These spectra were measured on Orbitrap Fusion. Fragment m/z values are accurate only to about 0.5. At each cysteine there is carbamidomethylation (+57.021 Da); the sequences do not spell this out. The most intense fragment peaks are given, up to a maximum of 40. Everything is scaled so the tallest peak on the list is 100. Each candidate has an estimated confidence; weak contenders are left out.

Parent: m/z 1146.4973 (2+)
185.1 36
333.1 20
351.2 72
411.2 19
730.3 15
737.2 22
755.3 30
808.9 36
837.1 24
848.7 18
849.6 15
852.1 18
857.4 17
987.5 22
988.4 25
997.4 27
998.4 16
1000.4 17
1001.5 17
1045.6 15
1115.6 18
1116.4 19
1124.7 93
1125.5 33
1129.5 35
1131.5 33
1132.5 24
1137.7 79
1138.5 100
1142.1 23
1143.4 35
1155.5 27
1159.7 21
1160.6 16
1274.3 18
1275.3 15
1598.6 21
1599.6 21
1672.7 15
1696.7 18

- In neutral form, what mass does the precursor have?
  Computed: 2290.980 Da. Method: (m/z − 1.00728) × 2.

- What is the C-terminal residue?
  R (arginine).

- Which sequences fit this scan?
  TTSSANNPNLMYQDECDR[+10.0083]R[+10.0083]
Posterior probability: 99%

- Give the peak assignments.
  185.1 (y1), 351.2 (y2), 808.9 (y12 2+), 1045.6 (y17 2+), 1000.4 (b10), 1131.5 (b11), 333.1 (y2-H2O), 737.2 (y5-H2O), 1143.4 (y8-H2O), 1274.3 (y9-H2O), 1598.6 (y12-H2O), 755.3 (y5 or b8-H2O), 1137.7 (precursor-H2O 2+), 1138.5 (precursor-NH3 2+), 1132.5 (b11 13C), 1275.3 (y9-H2O 13C), 1599.6 (y12-H2O 13C)

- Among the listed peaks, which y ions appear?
  y1, y2, y12 and y17.